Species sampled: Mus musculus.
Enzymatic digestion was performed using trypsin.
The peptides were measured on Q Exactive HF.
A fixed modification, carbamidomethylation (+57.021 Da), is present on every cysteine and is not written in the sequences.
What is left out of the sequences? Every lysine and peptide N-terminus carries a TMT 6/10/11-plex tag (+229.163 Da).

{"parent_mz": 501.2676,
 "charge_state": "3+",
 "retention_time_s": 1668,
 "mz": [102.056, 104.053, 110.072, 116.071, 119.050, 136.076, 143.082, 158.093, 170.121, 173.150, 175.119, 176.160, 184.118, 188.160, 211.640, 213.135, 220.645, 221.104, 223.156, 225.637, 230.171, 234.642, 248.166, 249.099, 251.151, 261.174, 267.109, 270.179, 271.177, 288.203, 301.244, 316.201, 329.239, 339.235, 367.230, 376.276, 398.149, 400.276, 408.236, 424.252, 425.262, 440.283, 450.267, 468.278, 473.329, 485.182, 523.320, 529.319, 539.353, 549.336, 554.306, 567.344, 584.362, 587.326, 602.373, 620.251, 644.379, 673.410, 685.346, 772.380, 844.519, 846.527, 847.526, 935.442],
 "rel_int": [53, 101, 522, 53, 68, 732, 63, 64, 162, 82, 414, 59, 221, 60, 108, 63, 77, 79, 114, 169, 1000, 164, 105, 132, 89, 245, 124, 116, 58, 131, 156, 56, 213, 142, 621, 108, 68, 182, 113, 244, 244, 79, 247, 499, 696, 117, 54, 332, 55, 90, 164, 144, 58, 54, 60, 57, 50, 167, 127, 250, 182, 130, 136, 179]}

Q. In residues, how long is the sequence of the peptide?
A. The peptide is 10 residues long.

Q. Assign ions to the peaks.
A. y1+ +R = 175.119; y2+ +I = 288.203; y3+ +H = 425.262; y3++ = 213.135; y4+ +E = 554.306; y5+ +M = 685.346; y6+ +S = 772.380; y7+ +Y = 935.442; b1+ +H = 367.230; b1++ = 184.118; b2+ +T = 468.278; b2++ = 234.642; b3+ +V = 567.344; y1-NH3+ = 158.093; y2-NH3+ = 271.177; y3-NH3+ = 408.236; b2-H2O+ = 450.267; b2-H2O++ = 225.637; b3-H2O+ = 549.336; a1+ = 339.235; a2+ = 440.283; a3+ = 539.353; HI-CO internal = 223.156; EH-H2O internal = 249.099; HI internal = 251.151; EH internal = 267.109; MEH internal = 398.149; SMEH internal = 485.182; immonium E = 102.056; immonium M = 104.053; immonium H = 110.072; immonium Y = 136.076; intact tag = 230.171

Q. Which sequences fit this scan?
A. {"HTVYSMEHIR": "secure, 99%"}

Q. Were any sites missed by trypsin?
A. Zero missed sites.

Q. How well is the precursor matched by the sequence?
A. The theoretical m/z is 501.2643, which gives an error of +6.6 ppm.

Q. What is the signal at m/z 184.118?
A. m/z 184.118 is labelled b1++, which refers to the first residue (H), charge 2+.